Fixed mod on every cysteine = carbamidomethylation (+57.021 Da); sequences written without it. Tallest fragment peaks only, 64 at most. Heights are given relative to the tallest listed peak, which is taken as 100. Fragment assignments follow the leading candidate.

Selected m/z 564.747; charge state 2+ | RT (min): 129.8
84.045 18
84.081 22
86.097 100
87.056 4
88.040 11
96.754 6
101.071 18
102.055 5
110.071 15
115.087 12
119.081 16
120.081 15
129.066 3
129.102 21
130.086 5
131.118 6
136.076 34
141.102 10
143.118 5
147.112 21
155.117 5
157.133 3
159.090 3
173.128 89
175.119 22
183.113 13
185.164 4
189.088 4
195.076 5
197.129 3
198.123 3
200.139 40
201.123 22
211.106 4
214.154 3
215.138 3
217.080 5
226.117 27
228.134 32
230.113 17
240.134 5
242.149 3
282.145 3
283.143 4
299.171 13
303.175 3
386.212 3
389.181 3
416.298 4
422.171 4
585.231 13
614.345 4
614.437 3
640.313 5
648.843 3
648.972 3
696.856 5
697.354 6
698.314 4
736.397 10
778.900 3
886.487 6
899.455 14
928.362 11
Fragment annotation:
147.112  y1 +K
422.171  y3 +CD
585.231  y4 +Y
698.314  y5 +L
928.362  y7 +DD
201.123  b2 +SL
129.102  y1-H2O
130.086  y1-NH3
183.113  b2-H2O
173.128  a2
84.081  K-NH3 immonium
86.097  L/I immonium
88.040  D immonium
136.076  Y immonium
Top candidate: SLDDLYCDK, probability 99%
Modified residues: only the fixed ones
Calculated mass: 1127.4805 Da
Share of listed intensity explained: 47%
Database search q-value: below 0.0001
Observed mass: 1127.479 Da

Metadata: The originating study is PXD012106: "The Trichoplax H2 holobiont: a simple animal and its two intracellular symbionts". Species of origin: Trichoplax sp. H2. The sample: material: whole animals. Digestion of the proteins employed trypsin. The mass spectrometer used was Q Exactive, with HCD as the fragmentation method.